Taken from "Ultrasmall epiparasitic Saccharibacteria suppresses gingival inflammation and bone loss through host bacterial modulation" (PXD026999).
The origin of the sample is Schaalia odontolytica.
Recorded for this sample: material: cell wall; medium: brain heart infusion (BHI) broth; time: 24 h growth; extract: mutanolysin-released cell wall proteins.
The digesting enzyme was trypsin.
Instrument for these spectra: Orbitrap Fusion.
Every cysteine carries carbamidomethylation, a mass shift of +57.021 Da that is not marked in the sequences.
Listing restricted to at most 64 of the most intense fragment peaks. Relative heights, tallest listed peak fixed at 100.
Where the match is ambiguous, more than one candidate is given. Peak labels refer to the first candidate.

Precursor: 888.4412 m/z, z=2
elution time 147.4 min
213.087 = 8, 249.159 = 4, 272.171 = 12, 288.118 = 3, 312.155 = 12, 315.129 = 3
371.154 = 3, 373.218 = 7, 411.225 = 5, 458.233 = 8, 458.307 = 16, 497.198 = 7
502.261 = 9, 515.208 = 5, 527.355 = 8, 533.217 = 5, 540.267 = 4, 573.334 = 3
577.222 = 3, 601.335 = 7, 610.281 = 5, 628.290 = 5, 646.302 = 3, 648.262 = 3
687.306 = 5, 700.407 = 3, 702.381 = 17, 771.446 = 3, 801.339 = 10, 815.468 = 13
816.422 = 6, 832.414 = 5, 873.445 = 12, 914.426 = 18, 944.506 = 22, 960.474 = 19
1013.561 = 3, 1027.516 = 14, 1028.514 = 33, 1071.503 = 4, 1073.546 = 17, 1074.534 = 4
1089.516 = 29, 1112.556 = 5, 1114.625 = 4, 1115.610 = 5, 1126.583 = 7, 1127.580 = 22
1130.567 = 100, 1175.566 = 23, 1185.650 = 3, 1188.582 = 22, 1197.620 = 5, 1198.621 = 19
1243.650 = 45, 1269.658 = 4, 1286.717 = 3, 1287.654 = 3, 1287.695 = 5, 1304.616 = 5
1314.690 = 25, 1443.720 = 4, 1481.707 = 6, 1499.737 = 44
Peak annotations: 573.334 [y6] | 702.381 [y7 +E] | 873.445 [y10 +GGG] | 1089.516 [y12 +ES] | 1188.582 [y13 +V] | 1287.654 [y14 +V] | 1499.737 [y16 +PD] | 816.422 [b7] | 960.474 [b9 +SG] | 1071.503 [y12-H2O] | 1269.658 [y14-H2O] | 1481.707 [y16-H2O] | 249.159 [a2] | 312.155 [PDV internal] | 315.129 [GEGA internal] | 411.225 [PDVV internal] | 540.267 [PDVVE internal]
Proposed sequence: LYPDVVESGGGEGAANIK
Posterior probability: 99%
Other possibilities: nothing close
Modified residues: none
Precursor mass error: -3.3 ppm
Explained intensity: 26%
Cleavages seen: 9 of 17
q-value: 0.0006
Order not fixed by the main ion series: L1-Y2, P3-D4, G13-K18